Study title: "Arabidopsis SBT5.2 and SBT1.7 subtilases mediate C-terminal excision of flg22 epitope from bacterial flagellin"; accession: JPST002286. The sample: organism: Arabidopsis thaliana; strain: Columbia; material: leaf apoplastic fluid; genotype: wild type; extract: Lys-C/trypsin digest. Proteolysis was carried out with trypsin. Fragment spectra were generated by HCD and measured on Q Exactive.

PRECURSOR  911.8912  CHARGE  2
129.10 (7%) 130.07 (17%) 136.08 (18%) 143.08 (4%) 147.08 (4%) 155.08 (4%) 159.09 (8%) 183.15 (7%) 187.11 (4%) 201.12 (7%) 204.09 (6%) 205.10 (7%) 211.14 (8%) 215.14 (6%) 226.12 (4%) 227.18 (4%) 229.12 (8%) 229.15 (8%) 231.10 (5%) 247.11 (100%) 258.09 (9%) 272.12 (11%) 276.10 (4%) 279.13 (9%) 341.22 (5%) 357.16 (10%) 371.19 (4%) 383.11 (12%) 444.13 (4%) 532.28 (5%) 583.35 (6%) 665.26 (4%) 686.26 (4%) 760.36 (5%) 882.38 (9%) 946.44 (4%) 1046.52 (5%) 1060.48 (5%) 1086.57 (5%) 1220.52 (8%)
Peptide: AAEVGQGFWNC[+57.0215]PC[+57.0215]VPM 99%
Molecular formula: C79H115N21O23S3
Calculated monoisotopic mass: 1821.7637 Da
Share of listed intensity explained: 52%
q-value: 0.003
Observed mass: 1821.768 Da
Stretches of unproven order: G5-F8, P12-V14, P15-M16
Peak identities:
129.10 (7%) [?] 130.07 (17%) [?] 136.08 (18%) [?] 143.08 (4%) [b2] 147.08 (4%) [?] 155.08 (4%) [?] 159.09 (8%) [imm. W] 183.15 (7%) [?] 187.11 (4%) [?] 201.12 (7%) [int. EV-CO] 204.09 (6%) [?] 205.10 (7%) [int. GF] 211.14 (8%) [?] 215.14 (6%) [?] 226.12 (4%) [?] 227.18 (4%) [?] 229.12 (8%) [int. EV] 229.15 (8%) [?] 231.10 (5%) [?] 247.11 (100%) [y2] 258.09 (9%) [int. C[+57.0215]P] 272.12 (11%) [b3] 276.10 (4%) [?] 279.13 (9%) [?] 341.22 (5%) [?] 357.16 (10%) [int. PC[+57.0215]V] 371.19 (4%) [b4] 383.11 (12%) [?] 444.13 (4%) [?] 532.28 (5%) [?] 583.35 (6%) [?] 665.26 (4%) [?] 686.26 (4%) [?] 760.36 (5%) [b8] 882.38 (9%) [?] 946.44 (4%) [b9] 1046.52 (5%) [?] 1060.48 (5%) [b10] 1086.57 (5%) [?] 1220.52 (8%) [b11]